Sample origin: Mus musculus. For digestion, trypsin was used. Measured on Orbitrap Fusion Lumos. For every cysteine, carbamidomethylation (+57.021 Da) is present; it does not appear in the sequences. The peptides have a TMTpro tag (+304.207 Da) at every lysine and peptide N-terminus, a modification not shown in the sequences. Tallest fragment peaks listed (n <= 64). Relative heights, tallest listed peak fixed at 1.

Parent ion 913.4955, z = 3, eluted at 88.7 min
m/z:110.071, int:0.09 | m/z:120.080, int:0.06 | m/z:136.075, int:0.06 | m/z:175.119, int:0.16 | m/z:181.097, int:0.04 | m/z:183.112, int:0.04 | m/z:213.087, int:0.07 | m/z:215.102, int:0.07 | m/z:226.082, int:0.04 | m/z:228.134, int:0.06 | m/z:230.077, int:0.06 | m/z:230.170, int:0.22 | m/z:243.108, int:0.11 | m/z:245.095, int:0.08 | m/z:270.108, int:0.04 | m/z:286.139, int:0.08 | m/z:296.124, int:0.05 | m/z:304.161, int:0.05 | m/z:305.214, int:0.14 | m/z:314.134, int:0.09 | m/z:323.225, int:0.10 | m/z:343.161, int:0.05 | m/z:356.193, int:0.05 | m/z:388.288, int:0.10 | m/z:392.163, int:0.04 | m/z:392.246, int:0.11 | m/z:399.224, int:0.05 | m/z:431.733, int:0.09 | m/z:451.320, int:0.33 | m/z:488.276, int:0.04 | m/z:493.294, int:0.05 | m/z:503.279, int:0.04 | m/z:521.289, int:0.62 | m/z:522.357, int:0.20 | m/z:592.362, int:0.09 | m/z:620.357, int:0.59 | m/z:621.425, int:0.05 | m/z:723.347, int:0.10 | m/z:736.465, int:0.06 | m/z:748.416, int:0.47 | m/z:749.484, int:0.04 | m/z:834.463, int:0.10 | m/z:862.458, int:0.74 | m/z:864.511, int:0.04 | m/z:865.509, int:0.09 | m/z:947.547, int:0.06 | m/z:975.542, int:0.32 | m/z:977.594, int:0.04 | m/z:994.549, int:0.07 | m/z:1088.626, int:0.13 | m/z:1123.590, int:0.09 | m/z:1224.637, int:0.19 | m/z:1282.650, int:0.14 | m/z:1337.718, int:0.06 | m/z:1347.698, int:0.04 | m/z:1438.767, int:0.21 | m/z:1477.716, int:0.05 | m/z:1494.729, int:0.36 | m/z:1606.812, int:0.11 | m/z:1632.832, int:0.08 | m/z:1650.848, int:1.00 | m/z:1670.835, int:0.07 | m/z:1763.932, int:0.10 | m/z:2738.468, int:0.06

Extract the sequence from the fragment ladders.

The uncharged mass of the precursor at m/z 913.4955 (3+) is 2737.465 Da.

y ions in order from the C-terminus, measured from water plus a proton (19.018):
y1 175.119: +156.101 = R
y2 304.161: +129.042 = E
y3 736.465: +432.304 = K(+304.21)
y4 865.509: +129.044 = E
y5 994.549: +129.040 = E
y6 1123.590: +129.041 = E
y7 1224.637: +101.047 = T
y8 1337.718: +113.081 = L/I
y9 1438.767: +101.049 = T
y11 1650.848: +212.081 = possibly D + P
y12 1763.932: +113.084 = L/I
Delta (MH+ - last y): 974.54 = a stretch that the mass alone does not identify

Here is the b series, read from the N-terminus and starting from a proton (1.007):
b1 392.246: +391.239 = S with the terminal +304.21
b2 521.289: +129.043 = E
b3 620.357: +99.068 = V
b4 748.416: +128.059 = Q
b5 862.458: +114.042 = N
b6 975.542: +113.084 = L/I
b7 1088.626: +113.084 = L/I

From these steps alone: SEVQNLL<gap 212.081>TLTEEEKER. Leu and Ile weigh the same, so both are written L.

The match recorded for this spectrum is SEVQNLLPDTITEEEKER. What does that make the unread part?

212.081 Da is PD, whose residues add up to 212.080.
Calculated mass 2737.463 Da; observed 2737.465 Da.

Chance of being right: 0.99
Peak identities:
m/z 1650.85: y11
m/z 862.46: b5
m/z 521.29: b2
m/z 620.36: b3
m/z 748.42: b4
m/z 975.54: b6
m/z 1438.77: y9
m/z 1224.64: y7
m/z 175.12: y1
m/z 305.21: cleaved tag
m/z 1088.63: b7
m/z 243.11: int. QN
m/z 392.25: b1
m/z 1763.93: y12
m/z 834.46: a5
m/z 865.51: y4
m/z 592.36: a3
m/z 1123.59: y6
m/z 314.13: int. PDT
m/z 1632.83: y11-H2O
m/z 994.55: y5
m/z 213.09: int. PD
m/z 736.47: y3
m/z 228.13: int. VQ
m/z 1337.72: y8
m/z 947.55: a6
m/z 2738.47: precursor
m/z 356.19: int. QNL
m/z 493.29: a2
m/z 304.16: y2
m/z 296.12: int. PDT-H2O
m/z 503.28: b2-H2O